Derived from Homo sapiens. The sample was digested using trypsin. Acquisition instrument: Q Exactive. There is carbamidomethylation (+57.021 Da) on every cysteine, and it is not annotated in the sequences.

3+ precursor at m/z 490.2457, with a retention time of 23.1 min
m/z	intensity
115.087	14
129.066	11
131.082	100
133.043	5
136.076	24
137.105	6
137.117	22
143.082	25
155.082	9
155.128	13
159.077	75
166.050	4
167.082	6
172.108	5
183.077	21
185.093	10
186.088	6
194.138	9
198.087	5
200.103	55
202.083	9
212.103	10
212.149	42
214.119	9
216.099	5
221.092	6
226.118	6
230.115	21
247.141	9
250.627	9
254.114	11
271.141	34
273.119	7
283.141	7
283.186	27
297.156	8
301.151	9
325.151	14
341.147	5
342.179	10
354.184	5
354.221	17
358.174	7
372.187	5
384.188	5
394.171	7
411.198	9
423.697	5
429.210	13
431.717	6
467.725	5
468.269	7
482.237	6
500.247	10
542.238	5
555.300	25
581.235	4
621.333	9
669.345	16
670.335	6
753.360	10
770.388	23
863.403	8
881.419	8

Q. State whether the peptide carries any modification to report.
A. Reportable modification: yes; a heavy SILAC label on K16.

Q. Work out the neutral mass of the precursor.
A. Result 1467.715 Da; calc: (m/z − 1.00728) × 3.

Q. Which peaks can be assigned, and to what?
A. y1 +K(+8) (155.128), y2 +G (212.149), y3 +A (283.186), y4 +A (354.221), y5 +N (468.269), y6 +S (555.300), y7 +N (669.345), y8 +T (770.388), b2 +SA (159.077), b3 +A (230.115), b4 +Q (358.174), b5 +A (429.210), b6 +A (500.247), y1-18 (137.117), y2-18 (194.138), y8-17 (753.360), y9-17 (881.419), b3-18 (212.103), b4-17 (341.147), b5-18 (411.198), b6-18 (482.237), a2 (131.082), internal AA-28 (115.087), internal AG (129.066), internal AA (143.082), internal AQ-28 (172.108), internal NA (186.088), internal TN-18 (198.087), internal AQ (200.103), internal NS (202.083), internal AAA (214.119), internal TN (216.099), internal AAQ (271.141), internal SNA (273.119), internal AQT-18 (283.141), internal AQT (301.151), internal AAQA (342.179), internal AAQT (372.187)

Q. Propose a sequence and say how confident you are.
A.
1. SAAQAAAQTNSNAAGK(+8), 0.99

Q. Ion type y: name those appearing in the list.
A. y1, y2, y3, y4, y5, y6, y7 and y8.

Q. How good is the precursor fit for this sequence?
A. m/z calculated: 490.2459. Resulting error: -0.3 ppm.

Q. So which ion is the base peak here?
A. Identity of m/z 131.082: a2 - the first 2 residues (SA), charge 1+, minus CO.

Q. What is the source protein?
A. SERPINE1 mRNA-binding protein 1 (SERBP1, Q8NC51), residues 53 to 68.